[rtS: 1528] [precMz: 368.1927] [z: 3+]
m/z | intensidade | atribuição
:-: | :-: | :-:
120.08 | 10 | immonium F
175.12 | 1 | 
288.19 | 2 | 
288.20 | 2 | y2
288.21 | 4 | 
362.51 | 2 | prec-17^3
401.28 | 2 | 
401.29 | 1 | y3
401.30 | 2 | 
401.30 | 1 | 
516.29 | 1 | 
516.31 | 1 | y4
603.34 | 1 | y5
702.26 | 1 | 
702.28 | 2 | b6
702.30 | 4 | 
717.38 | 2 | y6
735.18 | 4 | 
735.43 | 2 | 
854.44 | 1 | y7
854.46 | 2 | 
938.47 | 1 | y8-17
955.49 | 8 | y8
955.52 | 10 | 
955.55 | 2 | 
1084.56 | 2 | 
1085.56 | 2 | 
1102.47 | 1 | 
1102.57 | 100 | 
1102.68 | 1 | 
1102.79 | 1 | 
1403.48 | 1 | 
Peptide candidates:
1) FTHNSDILR (99%)
Calculated mass: 1101.5567 Da
Precursor mass error: -0.4 ppm
Explained intensity: 17%
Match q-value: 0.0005
Protein's organism: Gossypium hirsutum
Residues the ladder does not order: L8-R9

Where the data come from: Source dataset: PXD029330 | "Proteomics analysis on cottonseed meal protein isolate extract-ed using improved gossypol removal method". This sample is of Gossypium hirsutum origin. Experimental condition: material: cottonseed meal protein isolate; treatment: gossypol removal (phosphoric acid in ethanol). enzyme=trypsin. Recorded on TripleTOF 6600.